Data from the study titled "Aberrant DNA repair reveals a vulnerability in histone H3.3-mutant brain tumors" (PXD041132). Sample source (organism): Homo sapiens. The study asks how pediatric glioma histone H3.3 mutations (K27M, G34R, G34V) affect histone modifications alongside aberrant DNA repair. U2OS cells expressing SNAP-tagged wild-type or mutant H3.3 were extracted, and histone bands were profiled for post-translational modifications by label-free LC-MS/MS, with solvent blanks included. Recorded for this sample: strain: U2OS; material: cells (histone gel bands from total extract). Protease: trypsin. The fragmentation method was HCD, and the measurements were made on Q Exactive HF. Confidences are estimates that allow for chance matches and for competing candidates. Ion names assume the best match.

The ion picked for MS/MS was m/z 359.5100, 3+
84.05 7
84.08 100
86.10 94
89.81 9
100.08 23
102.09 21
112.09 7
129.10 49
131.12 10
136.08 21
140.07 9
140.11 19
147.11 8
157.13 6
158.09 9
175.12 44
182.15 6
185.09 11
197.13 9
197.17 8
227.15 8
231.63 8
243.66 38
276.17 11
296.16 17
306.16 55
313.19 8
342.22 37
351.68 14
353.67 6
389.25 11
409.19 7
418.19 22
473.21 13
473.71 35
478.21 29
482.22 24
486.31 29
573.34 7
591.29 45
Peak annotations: [(175.12, "y1 +R"), (231.63, "y3++ +MR"), (296.16, "y4++ +E"), (353.67, "y5++ +D"), (418.19, "y6++ +E"), (482.22, "y7++ +Q"), (158.09, "y1-NH3"), (409.19, "y6-H2O++"), (473.21, "y7-H2O++"), (473.71, "y7-NH3++"), (84.05, "imm E-H2O"), (86.10, "imm L/I"), (112.09, "imm R-NH3")]
Sequences that fit:
#1 LQEDEMRR	99%
Modifications: none | Calculated mass: 1075.5080 Da | Error: +0.1 ppm | Share of listed intensity explained: 33% | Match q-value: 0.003 | From protein: UBX domain-containing protein 1 (UBXN1, Q04323) | Residues: 138-145 | Protein's organism: Homo sapiens | Order taken from the database: M6-R7